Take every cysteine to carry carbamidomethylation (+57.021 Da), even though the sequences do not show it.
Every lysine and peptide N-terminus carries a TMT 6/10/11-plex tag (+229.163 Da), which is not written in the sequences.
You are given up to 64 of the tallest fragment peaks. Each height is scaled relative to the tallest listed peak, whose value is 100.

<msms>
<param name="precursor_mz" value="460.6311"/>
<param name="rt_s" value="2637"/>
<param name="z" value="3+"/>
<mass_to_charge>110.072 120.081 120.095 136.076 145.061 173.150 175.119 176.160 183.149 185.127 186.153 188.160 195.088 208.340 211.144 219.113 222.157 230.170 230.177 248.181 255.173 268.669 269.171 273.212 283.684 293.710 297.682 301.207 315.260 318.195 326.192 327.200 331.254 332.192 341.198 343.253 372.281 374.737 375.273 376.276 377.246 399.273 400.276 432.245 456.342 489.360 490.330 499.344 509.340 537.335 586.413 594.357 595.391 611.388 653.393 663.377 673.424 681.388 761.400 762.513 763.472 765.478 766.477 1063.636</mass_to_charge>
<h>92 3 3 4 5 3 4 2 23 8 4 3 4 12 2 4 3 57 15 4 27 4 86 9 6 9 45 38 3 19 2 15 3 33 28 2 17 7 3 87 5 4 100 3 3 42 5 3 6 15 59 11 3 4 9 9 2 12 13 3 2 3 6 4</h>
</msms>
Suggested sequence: AVHGSLPIK
Posterior probability: 99%
Modifications: only the fixed ones
Chemical formula: C58[13C]8H112N14[15N]2O15
Theoretical neutral mass: 1378.8702 Da
Bonds covered: 8 of 8
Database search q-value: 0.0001
Protein's organism: Homo sapiens
Peak annotations: {"110.072": "Imm-H", "145.061": "internal GS", "183.149": "internal LP-CO", "195.088": "internal HG", "211.144": "internal LP", "230.170": "tag ion", "269.171": "b(3)²⁺", "273.212": "a(1)", "293.710": "y(3)²⁺", "297.682": "b(4)²⁺", "301.207": "b(1)", "332.192": "b(5)-H2O²⁺", "341.198": "b(5)²⁺", "372.281": "a(2)", "376.276": "y(1)", "400.276": "b(2)", "489.360": "y(2)", "509.340": "a(3)", "537.335": "b(3)", "586.413": "y(3)", "594.357": "b(4)", "653.393": "a(5)", "663.377": "b(5)-H2O", "681.388": "b(5)"}

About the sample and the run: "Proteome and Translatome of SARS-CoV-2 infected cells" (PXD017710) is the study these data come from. Organism of origin: Homo sapiens. Sample details: run type: fraction series; material: cells; fraction: 8. The protease used was trypsin. Acquisition: HCD on Q Exactive HF.